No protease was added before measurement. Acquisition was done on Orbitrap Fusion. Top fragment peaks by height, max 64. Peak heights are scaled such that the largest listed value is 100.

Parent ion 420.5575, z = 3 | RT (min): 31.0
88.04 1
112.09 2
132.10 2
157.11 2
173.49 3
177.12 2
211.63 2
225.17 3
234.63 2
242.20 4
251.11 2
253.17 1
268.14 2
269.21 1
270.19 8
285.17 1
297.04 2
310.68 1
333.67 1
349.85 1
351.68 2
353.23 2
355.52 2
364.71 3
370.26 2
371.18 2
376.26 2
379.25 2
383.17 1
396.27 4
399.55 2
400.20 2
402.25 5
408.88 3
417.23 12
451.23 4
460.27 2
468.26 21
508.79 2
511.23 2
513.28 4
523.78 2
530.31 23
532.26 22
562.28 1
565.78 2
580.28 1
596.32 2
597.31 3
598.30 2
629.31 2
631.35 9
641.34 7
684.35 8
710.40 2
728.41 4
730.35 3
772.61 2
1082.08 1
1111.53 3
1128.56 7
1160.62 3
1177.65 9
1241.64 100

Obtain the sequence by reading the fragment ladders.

The precursor ion (m/z 420.5575, charge 3+) has a neutral mass of 1258.651 Da.

y ions, from the C-terminus, starting at water plus a proton (19.018):
y1 132.10: +113.08 = L/I
y3 402.25: +270.15 = a gap consistent with N + R
y4 530.31: +128.06 = Q
y5 631.35: +101.04 = T
y6 728.41: +97.06 = P
Delta (MH+ - last y): 531.25 = unidentified residues

The b ions, taken from the N-terminus, build up from a proton (1.007):
b2 270.19: +269.18 = a gap consistent with L/I + R
b3 417.23: +147.04 = M(+15.99)
b4 532.26: +115.03 = D
b5 629.31: +97.05 = P
b6 730.35: +101.04 = T
b? 1128.56: +398.21 = unidentified residues
The whole peptide (MH+ - H2O) lies 113.09 above the last b ion, matching L/I

Putting the steps together: [269.18 Da]M(+15.99)DPTQ[270.15 Da]L. This is not a full sequence. Any L could be I.

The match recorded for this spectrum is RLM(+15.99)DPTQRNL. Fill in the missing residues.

RL weighs 269.185, for the gap of 269.18.
RN weighs 270.144, for the gap of 270.15.
Total: 1258.645 Da calculated, 1258.651 Da from the precursor.

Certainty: very strong
Fragment matches: [(132.10, "y1"), (402.25, "y3"), (530.31, "y4"), (631.35, "y5"), (728.41, "y6"), (364.71, "y6++"), (270.19, "b2"), (417.23, "b3"), (532.26, "b4"), (629.31, "b5"), (730.35, "b6"), (1128.56, "b9"), (513.28, "y4-NH3"), (710.40, "y6-H2O"), (253.17, "b2-NH3"), (353.23, "b3-CH4SO"), (468.26, "b4-CH4SO"), (1111.53, "b9-NH3"), (242.20, "a2"), (597.31, "internal PTQRN"), (88.04, "D immonium"), (112.09, "R-NH3 immonium")]